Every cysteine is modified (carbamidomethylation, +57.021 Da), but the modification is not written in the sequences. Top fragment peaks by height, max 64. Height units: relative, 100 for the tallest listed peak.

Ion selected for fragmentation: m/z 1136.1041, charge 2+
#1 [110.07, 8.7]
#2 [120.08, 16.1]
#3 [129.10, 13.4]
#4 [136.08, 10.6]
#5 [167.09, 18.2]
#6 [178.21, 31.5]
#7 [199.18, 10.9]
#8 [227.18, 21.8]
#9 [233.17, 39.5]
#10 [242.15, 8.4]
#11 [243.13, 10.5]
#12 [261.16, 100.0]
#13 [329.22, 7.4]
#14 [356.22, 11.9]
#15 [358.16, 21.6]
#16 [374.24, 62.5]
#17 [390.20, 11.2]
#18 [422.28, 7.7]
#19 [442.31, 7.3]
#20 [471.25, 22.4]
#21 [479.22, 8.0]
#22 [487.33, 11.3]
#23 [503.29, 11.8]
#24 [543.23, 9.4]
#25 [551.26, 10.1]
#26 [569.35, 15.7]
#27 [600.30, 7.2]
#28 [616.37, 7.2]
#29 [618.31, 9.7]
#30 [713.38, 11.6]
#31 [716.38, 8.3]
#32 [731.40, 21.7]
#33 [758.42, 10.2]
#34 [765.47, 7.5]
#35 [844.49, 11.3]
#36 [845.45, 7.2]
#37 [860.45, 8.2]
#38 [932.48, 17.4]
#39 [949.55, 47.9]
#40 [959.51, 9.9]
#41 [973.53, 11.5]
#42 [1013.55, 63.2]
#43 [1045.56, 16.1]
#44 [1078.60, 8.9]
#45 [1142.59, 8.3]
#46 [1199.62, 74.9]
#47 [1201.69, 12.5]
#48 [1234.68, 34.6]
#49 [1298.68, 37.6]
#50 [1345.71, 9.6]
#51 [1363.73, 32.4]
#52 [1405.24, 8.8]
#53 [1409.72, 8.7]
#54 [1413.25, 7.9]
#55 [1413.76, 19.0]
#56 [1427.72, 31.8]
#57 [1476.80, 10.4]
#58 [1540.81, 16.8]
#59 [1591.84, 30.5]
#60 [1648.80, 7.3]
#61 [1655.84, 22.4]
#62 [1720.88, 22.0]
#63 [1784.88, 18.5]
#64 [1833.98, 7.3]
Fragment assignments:
120.08  immonium F
129.10  y1-H2O
199.18  internal-LL-CO
227.18  internal-LL
233.17  a2
243.13  internal-LE
261.16  b2
356.22  internal-LLE
358.16  internal-LED
374.24  b3
422.28  y3
471.25  internal-LLED
487.33  b4
569.35  y4
616.37  b5
716.38  y5
731.40  b6
765.47  y6-CH4SO
844.49  b7
949.55  y8-CH4SO
973.53  b8
1013.55  y8
1078.60  y9-CH4SO
1142.59  y9
1199.62  y10
1234.68  y11-CH4SO
1298.68  y11
1363.73  y12-CH4SO
1409.72  y12-H2O
1427.72  y12
1476.80  y13-CH4SO
1540.81  y13
1591.84  y14-CH4SO
1655.84  y14
1720.88  y15-CH4SO
1784.88  y15
1833.98  y16-CH4SO
Interpretation: FLLLEDLEVGEPSLM[Oxidation]FFKK
Posterior probability: 0.99
Modifications: oxidation on M15
Calculated mass: 2270.1908 Da
Share of listed intensity explained: 75%
Bonds covered: 13 of 18
Measured neutral mass: 2270.194 Da
Residues whose order the peaks leave open: F1-L2, P12-L14, F17-K19

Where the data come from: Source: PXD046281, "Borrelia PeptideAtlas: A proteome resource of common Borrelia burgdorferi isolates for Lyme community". Source species: Borreliella burgdorferi.